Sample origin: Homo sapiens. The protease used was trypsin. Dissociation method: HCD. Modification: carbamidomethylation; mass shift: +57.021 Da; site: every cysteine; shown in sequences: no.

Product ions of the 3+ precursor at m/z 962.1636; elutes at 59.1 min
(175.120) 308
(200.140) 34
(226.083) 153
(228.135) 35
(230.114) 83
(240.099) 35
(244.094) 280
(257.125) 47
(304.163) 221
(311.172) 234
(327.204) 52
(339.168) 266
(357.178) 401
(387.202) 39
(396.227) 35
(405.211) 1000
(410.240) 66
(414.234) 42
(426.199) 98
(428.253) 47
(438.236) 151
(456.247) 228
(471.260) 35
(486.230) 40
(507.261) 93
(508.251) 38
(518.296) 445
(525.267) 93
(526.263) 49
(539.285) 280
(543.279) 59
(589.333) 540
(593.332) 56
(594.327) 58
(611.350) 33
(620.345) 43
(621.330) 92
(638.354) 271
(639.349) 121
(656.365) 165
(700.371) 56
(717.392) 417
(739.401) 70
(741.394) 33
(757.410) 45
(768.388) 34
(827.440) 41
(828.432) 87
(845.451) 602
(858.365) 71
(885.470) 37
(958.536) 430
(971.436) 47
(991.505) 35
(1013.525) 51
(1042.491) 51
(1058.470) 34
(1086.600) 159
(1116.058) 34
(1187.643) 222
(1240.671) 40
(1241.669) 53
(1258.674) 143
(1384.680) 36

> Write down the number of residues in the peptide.
Its length is 25 residues.

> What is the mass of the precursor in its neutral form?
2883.469 Da = 3 × (m/z − 1.00728).

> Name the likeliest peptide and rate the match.
ENIVSITQQQNEELATQLQQALTER
Probability correct: 99%

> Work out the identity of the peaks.
ion	m/z
y1	175.120
internal NI-CO	200.140
b2-H2O	226.083
internal NI	228.135
internal TQ	230.114
b2	244.094
internal QQ	257.125
y2	304.163
internal NIV	327.204
b3-H2O	339.168
b3	357.178
y3-H2O	387.202
y3	405.211
internal NIVS	414.234
a4	428.253
b4-H2O	438.236
b4	456.247
y8-NH3++	471.260
internal TQQQ	486.230
y4	518.296
b5-H2O	525.267
b5	543.279
y5	589.333
y10++	594.327
y11-NH3++	621.330
b6-H2O	638.354
b6	656.365
y6-NH3	700.371
y6	717.392
b7-H2O	739.401
b7	757.410
y7-H2O	827.440
y7-NH3	828.432
y7	845.451
b8	885.470
y8	958.536
y17-H2O++	991.505
b9	1013.525
y9	1086.600
y10	1187.643
y11-H2O	1240.671
y11-H2O M+1	1241.669
y11	1258.674
b12	1384.680

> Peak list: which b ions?
b2, b3, b4, b5, b6, b7, b8, b9 and b12.